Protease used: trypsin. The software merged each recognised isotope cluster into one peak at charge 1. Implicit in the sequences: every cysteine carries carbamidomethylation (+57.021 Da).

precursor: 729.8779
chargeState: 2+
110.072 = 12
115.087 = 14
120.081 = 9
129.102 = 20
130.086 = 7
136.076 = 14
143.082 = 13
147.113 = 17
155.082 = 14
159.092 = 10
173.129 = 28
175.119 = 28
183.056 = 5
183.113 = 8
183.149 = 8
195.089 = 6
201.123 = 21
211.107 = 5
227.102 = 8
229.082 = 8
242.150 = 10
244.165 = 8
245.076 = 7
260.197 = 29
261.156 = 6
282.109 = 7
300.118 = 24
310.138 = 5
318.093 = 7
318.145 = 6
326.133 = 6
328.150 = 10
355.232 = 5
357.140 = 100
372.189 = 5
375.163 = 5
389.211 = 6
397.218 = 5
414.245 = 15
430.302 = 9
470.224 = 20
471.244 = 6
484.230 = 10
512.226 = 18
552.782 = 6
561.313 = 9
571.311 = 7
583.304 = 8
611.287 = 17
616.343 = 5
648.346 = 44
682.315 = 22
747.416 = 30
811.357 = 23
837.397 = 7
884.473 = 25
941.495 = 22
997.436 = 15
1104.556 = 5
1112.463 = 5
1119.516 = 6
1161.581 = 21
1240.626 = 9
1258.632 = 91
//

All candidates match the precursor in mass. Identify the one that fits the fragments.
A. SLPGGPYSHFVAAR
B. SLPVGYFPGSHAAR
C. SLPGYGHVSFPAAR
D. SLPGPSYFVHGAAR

C
Count of matched b and y ions: 6 for A, 4 for B, 12 for C and 6 for D.

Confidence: 0.99
Annotation:
110.072 → H immonium
115.087 → internal AA-28
120.081 → F immonium
136.076 → Y immonium
143.082 → internal AA
155.082 → internal PG
173.129 → a2
175.119 → y1
183.113 → b2-18
195.089 → internal GH
201.123 → b2
318.145 → internal PGY
375.163 → internal PGYG
397.218 → y4-17
414.245 → y4
512.226 → internal PGYGH
552.782 → y10^2
561.313 → y5
648.346 → y6
747.416 → y7
884.473 → y8
941.495 → y9
1104.556 → y10
1161.581 → y11
1240.626 → y12-18
1258.632 → y12